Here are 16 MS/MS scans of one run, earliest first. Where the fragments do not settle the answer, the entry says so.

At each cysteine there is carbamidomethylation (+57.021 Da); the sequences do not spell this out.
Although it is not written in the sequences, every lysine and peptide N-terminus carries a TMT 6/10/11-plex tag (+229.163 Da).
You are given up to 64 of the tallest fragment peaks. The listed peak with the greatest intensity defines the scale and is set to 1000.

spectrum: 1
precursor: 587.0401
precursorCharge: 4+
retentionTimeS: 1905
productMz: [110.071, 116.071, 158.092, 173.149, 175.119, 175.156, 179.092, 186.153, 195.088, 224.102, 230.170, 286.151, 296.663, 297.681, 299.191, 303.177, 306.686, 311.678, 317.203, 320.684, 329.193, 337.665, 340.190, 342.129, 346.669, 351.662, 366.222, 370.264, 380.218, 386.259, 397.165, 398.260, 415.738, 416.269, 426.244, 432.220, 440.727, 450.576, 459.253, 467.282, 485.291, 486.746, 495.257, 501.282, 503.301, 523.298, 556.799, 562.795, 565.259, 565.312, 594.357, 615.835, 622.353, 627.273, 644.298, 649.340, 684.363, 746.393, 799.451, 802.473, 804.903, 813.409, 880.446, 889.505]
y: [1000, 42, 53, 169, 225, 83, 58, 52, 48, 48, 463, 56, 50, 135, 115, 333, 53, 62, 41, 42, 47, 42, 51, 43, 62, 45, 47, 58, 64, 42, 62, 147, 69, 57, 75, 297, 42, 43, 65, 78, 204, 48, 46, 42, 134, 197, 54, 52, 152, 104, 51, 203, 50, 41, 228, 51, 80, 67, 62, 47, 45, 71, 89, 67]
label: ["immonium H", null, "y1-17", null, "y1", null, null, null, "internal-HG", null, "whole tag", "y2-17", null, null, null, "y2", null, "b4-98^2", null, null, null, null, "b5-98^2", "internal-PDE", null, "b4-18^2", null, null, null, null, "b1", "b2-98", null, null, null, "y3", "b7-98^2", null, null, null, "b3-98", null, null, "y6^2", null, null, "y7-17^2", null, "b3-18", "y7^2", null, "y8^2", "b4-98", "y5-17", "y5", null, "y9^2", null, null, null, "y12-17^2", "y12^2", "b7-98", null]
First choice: S(ph)VSHGSNHTQKPDEQR (low, 60%); or SVS(ph)HGSNHTQKPDEQR (very low, 30%); or SVSHGS(ph)NHTQKPDEQR (very low, 5%)
Positional isomers that this scan does not fully resolve.

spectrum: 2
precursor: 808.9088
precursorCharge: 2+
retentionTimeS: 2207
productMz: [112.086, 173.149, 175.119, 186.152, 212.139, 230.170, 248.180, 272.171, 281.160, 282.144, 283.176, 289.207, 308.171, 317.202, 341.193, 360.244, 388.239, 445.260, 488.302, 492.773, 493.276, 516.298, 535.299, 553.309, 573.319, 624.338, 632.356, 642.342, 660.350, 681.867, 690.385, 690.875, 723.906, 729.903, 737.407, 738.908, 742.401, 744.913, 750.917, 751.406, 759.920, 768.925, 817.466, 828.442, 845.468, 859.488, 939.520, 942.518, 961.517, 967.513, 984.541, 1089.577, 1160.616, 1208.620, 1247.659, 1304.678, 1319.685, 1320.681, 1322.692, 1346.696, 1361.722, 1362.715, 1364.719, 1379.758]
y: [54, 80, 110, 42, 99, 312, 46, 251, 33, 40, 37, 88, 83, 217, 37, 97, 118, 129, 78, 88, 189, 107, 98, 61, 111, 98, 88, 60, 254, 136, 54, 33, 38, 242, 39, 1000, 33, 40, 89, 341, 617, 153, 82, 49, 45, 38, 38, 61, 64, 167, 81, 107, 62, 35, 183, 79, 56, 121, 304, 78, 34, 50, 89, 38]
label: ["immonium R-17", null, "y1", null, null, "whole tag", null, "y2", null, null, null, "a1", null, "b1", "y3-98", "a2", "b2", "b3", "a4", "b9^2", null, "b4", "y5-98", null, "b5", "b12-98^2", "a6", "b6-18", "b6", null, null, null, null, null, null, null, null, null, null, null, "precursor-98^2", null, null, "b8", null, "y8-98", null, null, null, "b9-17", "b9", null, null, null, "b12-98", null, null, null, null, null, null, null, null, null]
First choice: SAGAGSPARPPS(ph)PR (very high, 99%)

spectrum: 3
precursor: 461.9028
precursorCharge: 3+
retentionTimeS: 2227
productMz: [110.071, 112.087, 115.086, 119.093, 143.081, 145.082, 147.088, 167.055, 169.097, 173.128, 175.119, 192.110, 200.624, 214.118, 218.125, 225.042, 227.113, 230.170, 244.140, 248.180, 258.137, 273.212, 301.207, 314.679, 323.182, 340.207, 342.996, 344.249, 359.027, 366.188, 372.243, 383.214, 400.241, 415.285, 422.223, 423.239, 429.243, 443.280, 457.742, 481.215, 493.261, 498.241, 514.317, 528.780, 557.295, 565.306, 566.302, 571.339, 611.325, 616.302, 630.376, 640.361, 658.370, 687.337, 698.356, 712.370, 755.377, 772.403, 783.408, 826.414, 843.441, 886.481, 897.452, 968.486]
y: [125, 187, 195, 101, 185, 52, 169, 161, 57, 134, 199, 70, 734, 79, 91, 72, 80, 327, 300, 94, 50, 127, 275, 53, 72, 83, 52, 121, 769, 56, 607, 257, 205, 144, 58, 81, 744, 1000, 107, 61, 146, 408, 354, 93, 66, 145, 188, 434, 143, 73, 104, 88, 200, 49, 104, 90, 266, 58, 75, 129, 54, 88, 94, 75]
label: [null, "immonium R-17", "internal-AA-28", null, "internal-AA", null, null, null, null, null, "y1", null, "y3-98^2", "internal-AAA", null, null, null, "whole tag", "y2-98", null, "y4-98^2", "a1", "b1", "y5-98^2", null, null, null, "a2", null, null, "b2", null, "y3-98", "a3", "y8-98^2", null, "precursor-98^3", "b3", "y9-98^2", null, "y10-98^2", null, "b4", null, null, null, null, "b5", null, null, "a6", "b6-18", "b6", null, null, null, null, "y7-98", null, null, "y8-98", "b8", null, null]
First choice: AAAAGSLDRS(ph)R (very high, 99%)

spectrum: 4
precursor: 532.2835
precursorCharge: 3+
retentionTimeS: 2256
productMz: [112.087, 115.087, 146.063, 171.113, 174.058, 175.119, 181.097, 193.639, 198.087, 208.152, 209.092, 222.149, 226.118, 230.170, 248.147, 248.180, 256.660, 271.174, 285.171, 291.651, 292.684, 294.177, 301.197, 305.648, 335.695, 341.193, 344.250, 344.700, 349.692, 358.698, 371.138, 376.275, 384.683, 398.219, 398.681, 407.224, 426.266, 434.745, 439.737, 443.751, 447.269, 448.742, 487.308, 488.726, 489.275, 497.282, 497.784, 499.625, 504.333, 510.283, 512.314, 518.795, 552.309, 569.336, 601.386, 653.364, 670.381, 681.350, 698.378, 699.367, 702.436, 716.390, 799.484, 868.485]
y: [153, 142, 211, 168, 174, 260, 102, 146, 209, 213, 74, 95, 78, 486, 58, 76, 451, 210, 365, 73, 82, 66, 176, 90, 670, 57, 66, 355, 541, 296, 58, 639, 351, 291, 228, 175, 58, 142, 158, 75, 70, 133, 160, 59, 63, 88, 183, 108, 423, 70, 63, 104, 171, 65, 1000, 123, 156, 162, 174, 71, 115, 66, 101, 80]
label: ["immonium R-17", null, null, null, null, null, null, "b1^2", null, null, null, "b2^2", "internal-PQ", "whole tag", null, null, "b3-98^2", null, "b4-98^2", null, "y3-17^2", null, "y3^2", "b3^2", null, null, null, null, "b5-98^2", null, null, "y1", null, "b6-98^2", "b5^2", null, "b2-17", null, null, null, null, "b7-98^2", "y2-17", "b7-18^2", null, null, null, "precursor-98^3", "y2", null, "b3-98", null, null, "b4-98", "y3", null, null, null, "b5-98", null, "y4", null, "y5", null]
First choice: RGS(ph)GEPTPQK (very high, 99%)

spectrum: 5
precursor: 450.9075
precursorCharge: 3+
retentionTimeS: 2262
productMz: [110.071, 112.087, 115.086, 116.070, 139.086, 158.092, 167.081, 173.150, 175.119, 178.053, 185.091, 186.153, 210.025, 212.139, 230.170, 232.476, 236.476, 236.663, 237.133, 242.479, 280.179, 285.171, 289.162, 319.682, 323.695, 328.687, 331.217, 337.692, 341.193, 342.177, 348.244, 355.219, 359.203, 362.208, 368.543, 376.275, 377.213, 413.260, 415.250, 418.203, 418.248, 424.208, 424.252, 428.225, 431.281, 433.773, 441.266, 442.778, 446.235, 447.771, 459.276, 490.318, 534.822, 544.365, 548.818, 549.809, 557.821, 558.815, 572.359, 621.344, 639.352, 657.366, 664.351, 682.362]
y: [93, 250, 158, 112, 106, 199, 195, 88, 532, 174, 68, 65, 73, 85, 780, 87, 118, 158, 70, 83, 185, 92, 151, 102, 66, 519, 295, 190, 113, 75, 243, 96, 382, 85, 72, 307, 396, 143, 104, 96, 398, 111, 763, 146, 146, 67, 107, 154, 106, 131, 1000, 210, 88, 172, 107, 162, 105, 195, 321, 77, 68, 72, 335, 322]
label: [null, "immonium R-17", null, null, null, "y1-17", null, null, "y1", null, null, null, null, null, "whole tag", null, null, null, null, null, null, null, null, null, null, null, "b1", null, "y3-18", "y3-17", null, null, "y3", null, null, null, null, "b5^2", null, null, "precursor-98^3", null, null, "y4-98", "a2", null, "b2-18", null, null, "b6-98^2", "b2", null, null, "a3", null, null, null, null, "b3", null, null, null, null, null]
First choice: TQIPRS(ph)PSR (very high, 99%)

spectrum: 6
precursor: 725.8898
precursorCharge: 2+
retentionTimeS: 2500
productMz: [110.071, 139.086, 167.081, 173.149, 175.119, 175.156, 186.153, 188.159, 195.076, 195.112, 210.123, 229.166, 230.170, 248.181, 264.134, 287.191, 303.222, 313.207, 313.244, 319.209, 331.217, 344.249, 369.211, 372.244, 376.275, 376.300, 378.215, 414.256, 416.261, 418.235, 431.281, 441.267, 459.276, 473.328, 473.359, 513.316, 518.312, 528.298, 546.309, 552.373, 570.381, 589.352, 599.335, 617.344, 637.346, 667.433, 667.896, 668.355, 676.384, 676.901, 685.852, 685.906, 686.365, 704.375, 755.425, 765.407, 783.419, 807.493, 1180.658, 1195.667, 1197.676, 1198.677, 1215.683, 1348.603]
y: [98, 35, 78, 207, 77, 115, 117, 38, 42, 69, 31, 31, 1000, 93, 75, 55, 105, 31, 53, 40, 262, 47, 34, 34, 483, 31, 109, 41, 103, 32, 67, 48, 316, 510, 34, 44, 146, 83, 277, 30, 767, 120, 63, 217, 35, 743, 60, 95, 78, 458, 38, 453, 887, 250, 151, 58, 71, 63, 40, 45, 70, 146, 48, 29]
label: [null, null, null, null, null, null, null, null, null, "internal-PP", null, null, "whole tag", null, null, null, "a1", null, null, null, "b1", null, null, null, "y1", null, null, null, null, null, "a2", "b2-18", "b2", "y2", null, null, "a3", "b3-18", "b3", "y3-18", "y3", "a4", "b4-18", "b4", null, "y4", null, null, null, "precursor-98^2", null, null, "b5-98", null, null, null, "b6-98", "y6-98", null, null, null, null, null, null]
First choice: TQSAS(ph)PPPK (very high, 99%)

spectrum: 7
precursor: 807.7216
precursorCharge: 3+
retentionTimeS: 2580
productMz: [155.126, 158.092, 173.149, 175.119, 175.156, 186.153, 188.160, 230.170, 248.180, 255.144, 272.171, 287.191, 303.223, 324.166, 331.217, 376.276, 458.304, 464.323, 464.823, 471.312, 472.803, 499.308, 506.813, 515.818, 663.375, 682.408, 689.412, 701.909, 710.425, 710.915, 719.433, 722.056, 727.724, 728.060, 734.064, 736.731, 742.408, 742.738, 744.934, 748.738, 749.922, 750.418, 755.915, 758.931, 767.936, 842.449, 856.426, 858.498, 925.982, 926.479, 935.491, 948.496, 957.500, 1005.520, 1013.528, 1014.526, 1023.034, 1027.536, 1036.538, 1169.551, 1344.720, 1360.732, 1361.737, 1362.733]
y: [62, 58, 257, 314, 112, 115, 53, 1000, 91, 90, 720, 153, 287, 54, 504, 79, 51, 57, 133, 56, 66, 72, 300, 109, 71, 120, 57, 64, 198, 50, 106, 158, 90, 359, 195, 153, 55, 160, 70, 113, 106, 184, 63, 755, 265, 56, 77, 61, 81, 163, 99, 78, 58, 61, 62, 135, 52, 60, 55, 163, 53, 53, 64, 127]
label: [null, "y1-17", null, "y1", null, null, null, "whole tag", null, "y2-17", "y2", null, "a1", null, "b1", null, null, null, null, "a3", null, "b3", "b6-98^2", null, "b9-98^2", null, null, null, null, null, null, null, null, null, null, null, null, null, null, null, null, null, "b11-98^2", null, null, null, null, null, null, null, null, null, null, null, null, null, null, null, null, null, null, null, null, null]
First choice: TPASKS(ph)PSEGQTATTS(ph)PR (low, 45%); or TPAS(ph)KSPSEGQTATTS(ph)PR (very low, 15%); or TPASKSPS(ph)EGQTATTS(ph)PR (very low, 10%); or TPASKS(ph)PSEGQT(ph)ATTSPR (very low, 5%)
Positional isomers that this scan does not fully resolve.

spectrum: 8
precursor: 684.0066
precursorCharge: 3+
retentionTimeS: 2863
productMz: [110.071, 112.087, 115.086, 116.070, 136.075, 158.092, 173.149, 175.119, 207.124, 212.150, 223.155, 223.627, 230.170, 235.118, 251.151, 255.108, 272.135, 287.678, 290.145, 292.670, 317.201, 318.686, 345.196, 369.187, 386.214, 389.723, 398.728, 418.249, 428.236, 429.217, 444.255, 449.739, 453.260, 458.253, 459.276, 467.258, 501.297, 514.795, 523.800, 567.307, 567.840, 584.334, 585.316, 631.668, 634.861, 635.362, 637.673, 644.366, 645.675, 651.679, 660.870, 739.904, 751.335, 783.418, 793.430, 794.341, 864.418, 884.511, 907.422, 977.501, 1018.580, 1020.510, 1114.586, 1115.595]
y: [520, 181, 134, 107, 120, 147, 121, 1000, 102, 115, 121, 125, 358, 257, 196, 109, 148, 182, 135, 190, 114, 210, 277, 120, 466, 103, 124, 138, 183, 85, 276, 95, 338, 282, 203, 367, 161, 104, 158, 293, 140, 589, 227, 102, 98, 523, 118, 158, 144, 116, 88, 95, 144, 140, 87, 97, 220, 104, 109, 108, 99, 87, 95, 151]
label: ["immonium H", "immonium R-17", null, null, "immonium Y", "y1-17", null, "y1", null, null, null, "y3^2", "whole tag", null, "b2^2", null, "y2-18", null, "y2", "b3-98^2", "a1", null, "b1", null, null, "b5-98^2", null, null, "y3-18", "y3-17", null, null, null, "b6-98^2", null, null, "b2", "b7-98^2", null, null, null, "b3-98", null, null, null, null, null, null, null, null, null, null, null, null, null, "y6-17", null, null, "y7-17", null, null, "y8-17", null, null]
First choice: DRT(ph)PPHLLYSDRDR (very high, 99%)

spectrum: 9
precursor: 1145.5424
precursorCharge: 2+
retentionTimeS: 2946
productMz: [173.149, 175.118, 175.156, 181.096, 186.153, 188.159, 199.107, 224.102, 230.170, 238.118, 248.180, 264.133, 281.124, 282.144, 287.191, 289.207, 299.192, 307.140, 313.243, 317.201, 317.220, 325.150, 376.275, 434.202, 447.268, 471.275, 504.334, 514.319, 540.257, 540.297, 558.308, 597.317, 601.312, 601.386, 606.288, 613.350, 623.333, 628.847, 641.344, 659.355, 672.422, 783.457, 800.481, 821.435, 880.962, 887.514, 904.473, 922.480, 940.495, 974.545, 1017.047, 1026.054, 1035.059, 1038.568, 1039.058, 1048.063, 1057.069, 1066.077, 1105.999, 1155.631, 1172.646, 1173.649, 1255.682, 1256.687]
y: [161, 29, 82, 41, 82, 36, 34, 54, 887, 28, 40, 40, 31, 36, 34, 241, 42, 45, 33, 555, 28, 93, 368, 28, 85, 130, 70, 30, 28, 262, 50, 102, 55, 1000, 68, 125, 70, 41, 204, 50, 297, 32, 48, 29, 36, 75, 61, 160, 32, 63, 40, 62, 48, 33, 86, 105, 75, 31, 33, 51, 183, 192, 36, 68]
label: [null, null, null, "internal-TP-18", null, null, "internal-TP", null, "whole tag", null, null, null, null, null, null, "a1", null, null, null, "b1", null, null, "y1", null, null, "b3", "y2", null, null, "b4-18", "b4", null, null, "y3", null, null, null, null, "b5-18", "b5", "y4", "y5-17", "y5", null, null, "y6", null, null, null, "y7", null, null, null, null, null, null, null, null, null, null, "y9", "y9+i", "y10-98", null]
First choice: SPGSTPT(ph)T(ph)PTSSQAPQK (low, 60%); or SPGST(ph)PTT(ph)PTSSQAPQK (very low, 35%)
Positional isomers that this scan does not fully resolve.

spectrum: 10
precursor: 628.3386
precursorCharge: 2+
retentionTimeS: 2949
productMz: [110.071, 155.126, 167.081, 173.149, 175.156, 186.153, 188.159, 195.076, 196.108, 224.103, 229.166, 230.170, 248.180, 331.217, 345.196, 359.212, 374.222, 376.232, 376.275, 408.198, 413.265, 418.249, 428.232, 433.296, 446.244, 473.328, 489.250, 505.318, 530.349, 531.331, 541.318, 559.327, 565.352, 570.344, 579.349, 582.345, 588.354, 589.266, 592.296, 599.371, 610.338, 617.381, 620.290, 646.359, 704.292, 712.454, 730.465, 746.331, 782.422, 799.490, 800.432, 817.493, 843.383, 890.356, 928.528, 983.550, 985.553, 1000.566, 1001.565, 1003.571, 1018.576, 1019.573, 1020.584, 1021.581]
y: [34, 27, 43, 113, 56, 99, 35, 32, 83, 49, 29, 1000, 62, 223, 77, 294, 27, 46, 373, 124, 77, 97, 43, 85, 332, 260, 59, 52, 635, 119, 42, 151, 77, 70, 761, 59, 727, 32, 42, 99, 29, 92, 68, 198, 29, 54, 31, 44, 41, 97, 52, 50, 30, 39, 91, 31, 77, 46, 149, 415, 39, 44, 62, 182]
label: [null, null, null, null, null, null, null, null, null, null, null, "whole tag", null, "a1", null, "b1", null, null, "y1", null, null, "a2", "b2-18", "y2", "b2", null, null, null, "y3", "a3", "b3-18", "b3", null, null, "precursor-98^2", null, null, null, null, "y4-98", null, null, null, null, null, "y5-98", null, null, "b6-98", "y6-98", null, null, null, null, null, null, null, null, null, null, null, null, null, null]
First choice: ESLS(ph)PGK (very high, 98%)

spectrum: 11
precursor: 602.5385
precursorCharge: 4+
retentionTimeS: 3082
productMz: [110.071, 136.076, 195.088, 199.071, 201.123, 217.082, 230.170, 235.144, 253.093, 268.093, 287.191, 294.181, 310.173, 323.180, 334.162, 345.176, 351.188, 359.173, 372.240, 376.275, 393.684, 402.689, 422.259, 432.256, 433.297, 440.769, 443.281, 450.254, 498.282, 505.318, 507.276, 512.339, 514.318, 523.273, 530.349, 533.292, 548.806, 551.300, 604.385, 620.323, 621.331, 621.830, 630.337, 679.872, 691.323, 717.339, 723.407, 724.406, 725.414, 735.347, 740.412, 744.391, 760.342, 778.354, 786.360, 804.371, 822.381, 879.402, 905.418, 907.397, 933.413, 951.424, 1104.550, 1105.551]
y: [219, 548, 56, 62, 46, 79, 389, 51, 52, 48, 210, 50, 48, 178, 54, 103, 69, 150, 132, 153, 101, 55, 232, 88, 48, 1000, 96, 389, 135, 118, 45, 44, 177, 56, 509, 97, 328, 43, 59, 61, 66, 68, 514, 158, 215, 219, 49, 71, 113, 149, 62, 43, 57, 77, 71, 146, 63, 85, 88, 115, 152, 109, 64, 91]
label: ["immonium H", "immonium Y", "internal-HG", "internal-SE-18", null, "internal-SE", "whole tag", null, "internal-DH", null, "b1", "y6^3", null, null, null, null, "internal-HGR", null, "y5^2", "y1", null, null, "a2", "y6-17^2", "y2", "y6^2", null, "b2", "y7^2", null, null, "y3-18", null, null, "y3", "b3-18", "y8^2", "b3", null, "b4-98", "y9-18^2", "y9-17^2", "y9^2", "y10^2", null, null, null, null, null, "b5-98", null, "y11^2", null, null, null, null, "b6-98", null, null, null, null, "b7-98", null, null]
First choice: GYTS(ph)DSEVYTDHGRPGK (moderate, 70%); or GYTSDS(ph)EVYTDHGRPGK (very low, 20%); or GYT(ph)SDSEVYTDHGRPGK (very low, 5%)
Positional isomers that this scan does not fully resolve.

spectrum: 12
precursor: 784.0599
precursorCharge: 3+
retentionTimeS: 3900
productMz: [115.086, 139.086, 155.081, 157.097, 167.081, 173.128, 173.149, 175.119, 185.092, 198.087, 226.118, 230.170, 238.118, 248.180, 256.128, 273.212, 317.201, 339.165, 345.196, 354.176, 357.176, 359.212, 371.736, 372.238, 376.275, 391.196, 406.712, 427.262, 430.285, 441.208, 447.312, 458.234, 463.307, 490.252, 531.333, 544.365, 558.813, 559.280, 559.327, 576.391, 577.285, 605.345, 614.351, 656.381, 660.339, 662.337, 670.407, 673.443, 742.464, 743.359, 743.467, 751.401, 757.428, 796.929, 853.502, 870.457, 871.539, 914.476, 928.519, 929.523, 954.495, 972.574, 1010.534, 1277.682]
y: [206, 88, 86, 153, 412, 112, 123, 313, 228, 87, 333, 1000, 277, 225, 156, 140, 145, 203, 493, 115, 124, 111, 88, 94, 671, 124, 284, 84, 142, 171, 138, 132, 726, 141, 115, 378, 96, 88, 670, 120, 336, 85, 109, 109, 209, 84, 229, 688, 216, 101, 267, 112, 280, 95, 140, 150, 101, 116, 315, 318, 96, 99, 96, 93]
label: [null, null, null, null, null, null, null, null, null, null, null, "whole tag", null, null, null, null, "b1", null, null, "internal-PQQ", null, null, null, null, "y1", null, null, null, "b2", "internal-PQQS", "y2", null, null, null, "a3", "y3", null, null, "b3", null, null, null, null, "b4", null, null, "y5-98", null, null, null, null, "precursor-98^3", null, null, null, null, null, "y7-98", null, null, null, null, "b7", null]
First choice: SLEPEPQQSLEDGS(ph)PAK (very high, 98%)

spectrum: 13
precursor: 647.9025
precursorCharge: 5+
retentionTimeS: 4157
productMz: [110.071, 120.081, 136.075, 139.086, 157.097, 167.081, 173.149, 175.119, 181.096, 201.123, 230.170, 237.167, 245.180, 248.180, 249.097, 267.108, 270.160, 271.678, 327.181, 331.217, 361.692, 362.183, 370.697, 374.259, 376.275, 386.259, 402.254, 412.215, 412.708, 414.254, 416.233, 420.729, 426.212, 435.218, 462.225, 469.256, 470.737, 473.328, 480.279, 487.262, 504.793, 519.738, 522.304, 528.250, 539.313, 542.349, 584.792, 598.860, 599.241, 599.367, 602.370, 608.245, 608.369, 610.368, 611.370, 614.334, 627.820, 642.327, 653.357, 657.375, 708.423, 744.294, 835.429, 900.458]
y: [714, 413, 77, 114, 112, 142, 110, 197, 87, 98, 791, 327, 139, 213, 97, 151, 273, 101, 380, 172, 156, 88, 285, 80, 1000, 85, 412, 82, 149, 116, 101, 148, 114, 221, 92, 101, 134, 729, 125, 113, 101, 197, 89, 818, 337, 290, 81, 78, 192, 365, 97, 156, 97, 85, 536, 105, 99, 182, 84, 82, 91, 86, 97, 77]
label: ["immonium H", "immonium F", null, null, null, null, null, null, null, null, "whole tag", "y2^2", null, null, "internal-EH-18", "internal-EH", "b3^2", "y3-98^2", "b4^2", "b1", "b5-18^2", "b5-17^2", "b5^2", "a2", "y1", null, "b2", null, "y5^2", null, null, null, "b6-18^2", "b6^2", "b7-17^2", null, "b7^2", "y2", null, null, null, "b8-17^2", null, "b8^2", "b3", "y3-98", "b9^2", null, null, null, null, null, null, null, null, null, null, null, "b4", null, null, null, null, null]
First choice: TAHNSEADLEESFNEHELEPSS(ph)PK (very high, 98%)

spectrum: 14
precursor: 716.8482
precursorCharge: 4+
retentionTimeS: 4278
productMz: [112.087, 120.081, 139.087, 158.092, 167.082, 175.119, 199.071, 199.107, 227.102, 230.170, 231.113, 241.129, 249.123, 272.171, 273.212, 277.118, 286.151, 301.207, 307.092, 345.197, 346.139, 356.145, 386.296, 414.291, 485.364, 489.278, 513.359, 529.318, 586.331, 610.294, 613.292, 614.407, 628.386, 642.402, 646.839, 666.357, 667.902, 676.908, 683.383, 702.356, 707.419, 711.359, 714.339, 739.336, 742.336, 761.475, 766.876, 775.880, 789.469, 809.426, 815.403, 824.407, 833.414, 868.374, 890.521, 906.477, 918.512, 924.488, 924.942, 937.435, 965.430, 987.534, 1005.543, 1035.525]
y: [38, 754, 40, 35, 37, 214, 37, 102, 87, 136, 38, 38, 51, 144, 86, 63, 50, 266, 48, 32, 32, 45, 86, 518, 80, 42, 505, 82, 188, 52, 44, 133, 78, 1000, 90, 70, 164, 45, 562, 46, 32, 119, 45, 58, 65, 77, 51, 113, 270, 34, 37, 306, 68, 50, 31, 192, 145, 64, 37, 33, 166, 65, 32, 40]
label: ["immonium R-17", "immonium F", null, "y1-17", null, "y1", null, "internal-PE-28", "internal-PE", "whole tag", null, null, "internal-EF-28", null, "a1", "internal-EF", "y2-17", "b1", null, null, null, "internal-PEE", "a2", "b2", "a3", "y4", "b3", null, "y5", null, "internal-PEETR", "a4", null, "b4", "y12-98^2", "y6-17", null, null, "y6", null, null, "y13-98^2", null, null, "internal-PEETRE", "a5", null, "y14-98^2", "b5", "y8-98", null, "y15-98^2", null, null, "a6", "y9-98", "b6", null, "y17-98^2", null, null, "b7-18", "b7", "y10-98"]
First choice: ALVEFESNPEETREPGS(ph)PPSVQR (high, 95%)

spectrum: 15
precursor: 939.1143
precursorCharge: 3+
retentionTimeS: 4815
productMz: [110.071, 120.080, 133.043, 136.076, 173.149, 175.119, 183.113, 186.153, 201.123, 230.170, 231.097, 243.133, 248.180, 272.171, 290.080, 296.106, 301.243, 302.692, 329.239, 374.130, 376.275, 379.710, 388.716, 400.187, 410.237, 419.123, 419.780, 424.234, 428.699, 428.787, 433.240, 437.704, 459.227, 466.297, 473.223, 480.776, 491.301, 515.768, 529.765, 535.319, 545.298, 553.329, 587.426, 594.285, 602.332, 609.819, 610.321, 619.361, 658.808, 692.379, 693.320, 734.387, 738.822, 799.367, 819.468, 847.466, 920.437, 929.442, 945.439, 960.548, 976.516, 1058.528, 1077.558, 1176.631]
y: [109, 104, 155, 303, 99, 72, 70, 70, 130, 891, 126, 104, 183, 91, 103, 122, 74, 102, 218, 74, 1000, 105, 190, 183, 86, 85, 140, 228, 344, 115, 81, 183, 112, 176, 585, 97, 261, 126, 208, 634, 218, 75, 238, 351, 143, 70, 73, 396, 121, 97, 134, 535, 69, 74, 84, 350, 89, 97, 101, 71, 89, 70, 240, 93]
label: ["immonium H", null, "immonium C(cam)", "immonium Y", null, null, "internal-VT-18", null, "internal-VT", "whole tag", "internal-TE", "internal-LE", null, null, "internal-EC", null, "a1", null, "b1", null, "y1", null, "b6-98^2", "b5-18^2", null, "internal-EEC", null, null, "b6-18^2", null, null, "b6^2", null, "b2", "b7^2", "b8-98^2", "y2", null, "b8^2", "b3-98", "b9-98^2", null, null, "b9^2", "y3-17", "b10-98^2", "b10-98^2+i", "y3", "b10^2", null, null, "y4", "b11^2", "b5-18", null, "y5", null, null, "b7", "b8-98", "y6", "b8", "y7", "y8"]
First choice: VHS(ph)PSGALEECYVTEIDQDK (low, 55%); or VHSPS(ph)GALEECYVTEIDQDK (low, 40%)
Positional isomers that this scan does not fully resolve.

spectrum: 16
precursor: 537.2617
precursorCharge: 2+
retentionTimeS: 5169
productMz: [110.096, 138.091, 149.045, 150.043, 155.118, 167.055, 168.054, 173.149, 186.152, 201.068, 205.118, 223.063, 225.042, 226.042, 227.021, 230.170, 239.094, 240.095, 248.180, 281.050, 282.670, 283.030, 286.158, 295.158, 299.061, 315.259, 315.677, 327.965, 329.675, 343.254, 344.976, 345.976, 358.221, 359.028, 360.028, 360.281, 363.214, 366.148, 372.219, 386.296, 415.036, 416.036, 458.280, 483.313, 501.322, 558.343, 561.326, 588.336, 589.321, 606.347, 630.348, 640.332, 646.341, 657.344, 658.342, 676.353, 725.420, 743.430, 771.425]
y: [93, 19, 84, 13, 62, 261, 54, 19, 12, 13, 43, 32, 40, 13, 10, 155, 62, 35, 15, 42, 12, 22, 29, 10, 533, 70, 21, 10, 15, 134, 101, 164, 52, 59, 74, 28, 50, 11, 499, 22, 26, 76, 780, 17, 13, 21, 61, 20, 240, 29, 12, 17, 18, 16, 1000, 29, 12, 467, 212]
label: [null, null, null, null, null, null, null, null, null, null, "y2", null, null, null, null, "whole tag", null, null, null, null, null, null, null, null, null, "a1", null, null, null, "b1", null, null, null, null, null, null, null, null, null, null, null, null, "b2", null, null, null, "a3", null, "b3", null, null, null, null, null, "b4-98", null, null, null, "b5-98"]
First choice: LDMS(ph)LVS (very high, 98%)

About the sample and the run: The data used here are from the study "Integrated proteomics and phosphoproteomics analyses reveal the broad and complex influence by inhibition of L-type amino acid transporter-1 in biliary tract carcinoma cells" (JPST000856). Organism: Homo sapiens. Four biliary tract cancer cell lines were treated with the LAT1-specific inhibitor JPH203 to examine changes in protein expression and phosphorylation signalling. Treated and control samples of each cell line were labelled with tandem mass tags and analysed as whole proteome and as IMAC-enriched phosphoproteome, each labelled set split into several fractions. Conditions of this sample: strain: HuCCT1; material: biliary tract cancer cells; extract: IMAC phosphopeptide enrichment. The enzyme used for digestion was trypsin. Source instrument: Q Exactive.